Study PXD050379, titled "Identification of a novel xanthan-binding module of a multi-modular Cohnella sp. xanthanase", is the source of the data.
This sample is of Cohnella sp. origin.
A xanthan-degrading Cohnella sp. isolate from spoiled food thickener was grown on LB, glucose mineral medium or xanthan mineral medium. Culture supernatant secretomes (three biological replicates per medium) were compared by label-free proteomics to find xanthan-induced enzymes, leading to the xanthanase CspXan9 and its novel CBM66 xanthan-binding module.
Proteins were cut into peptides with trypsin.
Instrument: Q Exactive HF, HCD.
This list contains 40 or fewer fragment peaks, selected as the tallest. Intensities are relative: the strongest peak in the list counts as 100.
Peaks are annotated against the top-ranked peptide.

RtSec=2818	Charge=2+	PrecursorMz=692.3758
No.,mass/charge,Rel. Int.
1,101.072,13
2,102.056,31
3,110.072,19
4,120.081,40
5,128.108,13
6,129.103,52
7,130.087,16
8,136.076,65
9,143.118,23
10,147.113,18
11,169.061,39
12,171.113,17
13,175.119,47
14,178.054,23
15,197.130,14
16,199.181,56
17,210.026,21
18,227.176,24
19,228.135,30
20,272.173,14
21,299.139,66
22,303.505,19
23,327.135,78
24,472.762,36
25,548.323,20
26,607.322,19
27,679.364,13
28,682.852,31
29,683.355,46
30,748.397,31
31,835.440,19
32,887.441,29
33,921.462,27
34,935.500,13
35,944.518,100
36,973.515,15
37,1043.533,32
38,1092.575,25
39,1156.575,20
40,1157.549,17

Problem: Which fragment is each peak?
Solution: 175.119: y1 +R | 272.173: y2 +P | 887.441: y7 | 1043.533: y9 +GV | 607.322: y11++ +GL | 171.113: b2 +GI | 228.135: b3 +G | 143.118: a2 | 110.072: imm(H) | 136.076: imm(Y)

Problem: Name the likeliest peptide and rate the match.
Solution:
1. GIGLGVYDIHSPR, probability 99%